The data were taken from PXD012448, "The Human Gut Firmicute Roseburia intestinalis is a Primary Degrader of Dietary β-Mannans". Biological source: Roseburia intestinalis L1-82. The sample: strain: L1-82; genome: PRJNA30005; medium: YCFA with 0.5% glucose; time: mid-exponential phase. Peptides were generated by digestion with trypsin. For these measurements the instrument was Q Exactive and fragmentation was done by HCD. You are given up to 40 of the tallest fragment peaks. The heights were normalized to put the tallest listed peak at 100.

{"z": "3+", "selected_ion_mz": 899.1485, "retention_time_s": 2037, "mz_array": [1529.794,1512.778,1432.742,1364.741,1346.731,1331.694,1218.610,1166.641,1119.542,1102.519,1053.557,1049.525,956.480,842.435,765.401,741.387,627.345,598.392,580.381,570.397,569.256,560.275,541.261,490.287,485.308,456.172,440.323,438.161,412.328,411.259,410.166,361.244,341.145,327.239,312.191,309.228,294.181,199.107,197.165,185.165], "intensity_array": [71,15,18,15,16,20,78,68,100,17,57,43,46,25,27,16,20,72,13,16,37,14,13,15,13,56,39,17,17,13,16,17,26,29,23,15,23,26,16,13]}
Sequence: KVVISAPAGN[+0.9840]DLPTIVYNTNHETLK
Conf.: high, 90%
Theoretical neutral mass: 2694.4228 Da
Precursor error: +0.3 ppm
Bond coverage: 15 of 24
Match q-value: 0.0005
Order not fixed by the main ion series: K1-V3, S5-A6, P7-D11, T23-K25
Assigned peaks: 199.107 (internal PT); 294.181 (internal LPT-H2O); 309.228 (b3-H2O); 312.191 (internal LPT); 327.239 (b3); 341.145 (internal PAGN[+0.9840]); 361.244 (y3); 411.259 (internal PTIV); 412.328 (a4); 440.323 (b4); 456.172 (internal PAGN[+0.9840]D); 490.287 (y4); 560.275 (y9++); 569.256 (internal PAGN[+0.9840]DL); 570.397 (a6); 580.381 (b6-H2O); 598.392 (b6); 627.345 (y5); 741.387 (y6); 765.401 (y13++); 842.435 (y7); 956.480 (y8); 1049.525 (y19++); 1053.557 (b11); 1102.519 (y9-NH3); 1119.542 (y9); 1166.641 (b12); 1218.610 (y10); 1331.694 (y11); 1346.731 (b14-H2O); 1364.741 (b14); 1432.742 (y12); 1512.778 (y13-NH3); 1529.794 (y13)